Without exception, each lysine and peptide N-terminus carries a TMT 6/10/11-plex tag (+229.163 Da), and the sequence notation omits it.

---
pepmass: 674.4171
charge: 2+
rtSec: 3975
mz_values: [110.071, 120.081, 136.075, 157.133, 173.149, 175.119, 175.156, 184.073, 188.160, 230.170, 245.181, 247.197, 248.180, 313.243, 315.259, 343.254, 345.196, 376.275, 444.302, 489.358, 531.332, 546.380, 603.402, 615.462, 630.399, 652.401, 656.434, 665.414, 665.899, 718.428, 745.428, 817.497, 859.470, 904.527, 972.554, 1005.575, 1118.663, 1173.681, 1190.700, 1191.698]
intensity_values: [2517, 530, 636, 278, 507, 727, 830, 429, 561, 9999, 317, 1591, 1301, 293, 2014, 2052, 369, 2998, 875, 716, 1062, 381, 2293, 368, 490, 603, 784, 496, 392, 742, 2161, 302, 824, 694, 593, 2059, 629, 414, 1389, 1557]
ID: ITSVDNLK, 0.99
Calculated mass: 1346.8175 Da
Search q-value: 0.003
Taxon: Plasmodium falciparum
Neutral mass: 1346.820 Da
Peptide ends: one end was not made by the enzyme
Order taken from the database: none
Matched peaks:
230.170  whole tag
315.259  a1+
343.254  b1+
376.275  y1+
444.302  b2+
489.358  y2+
531.332  b3+
603.402  y3+
630.399  b4+
665.414  precursor-H2O++
665.899  precursor-NH3++
718.428  y4+
745.428  b5+
817.497  y5+
859.470  b6+
904.527  y6+
972.554  b7+
1005.575  y7+

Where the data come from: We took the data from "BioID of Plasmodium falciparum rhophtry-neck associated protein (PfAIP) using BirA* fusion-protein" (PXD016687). Organism(s): Plasmodium falciparum. Sample details: material: schizont-infected erythrocytes; genotype: PfAIP-2xFKBP-GFP with mCherry-FRB-BirA* ligase; extract: streptavidin enrichment of biotinylated proteins; method: TMT labelling, nanoLC-MS/MS Q Exactive Plus, positive DDA; mixed samples: rapalog-treated and untreated. The proteins had been digested by trypsin.